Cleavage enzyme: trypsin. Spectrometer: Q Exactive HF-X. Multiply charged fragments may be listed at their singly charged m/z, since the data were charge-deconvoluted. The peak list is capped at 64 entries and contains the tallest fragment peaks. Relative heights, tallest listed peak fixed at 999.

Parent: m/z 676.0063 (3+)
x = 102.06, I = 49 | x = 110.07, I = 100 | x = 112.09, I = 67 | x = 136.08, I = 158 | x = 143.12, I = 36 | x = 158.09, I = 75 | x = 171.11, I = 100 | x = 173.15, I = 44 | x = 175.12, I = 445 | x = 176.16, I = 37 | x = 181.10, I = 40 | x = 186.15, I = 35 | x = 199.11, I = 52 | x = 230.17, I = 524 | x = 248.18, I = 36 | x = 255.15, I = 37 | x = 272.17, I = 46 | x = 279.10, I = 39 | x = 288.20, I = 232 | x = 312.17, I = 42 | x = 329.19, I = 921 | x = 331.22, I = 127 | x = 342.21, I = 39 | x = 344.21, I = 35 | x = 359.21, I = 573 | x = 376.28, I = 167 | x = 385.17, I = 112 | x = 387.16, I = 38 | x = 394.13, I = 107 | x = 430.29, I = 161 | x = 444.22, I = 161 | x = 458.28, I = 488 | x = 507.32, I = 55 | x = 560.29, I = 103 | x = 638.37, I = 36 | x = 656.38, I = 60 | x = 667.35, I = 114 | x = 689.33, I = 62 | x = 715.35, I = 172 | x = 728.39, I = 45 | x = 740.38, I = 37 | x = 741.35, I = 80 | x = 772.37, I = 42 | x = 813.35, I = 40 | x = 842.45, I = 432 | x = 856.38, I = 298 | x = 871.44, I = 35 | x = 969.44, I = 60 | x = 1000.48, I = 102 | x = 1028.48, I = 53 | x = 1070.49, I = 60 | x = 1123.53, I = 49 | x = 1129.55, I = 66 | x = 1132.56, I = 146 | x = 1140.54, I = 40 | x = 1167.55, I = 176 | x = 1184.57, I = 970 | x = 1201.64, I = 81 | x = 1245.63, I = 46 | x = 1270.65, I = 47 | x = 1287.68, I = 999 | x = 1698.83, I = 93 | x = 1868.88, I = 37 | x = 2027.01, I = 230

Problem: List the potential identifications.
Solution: (tmt)-EVPTADPTGVDRDDGPR, confident

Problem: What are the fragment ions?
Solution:
| m/z | ion |
|---|---|
| 102.06 | imm E |
| 112.09 | imm R-NH3 |
| 158.09 | y1-NH3 |
| 171.11 | int. PT-CO |
| 175.12 | y1 |
| 181.10 | int. PT-H2O |
| 199.11 | int. PT |
| 230.17 | whole tag |
| 255.15 | y2-NH3 |
| 272.17 | y2 |
| 312.17 | y3-NH3 |
| 329.19 | y3 |
| 331.22 | a1 |
| 359.21 | b1 |
| 385.17 | int. PTAD |
| 387.16 | int. DRD |
| 430.29 | a2 |
| 444.22 | y4 |
| 458.28 | b2 |
| 638.37 | b4-H2O |
| 656.38 | b4 |
| 715.35 | y6 |
| 813.35 | y7-NH3 |
| 842.45 | b6 |
| 969.44 | y9-NH3 |
| 1070.49 | y10-NH3 |
| 1167.55 | y11-NH3 |
| 1184.57 | y11 |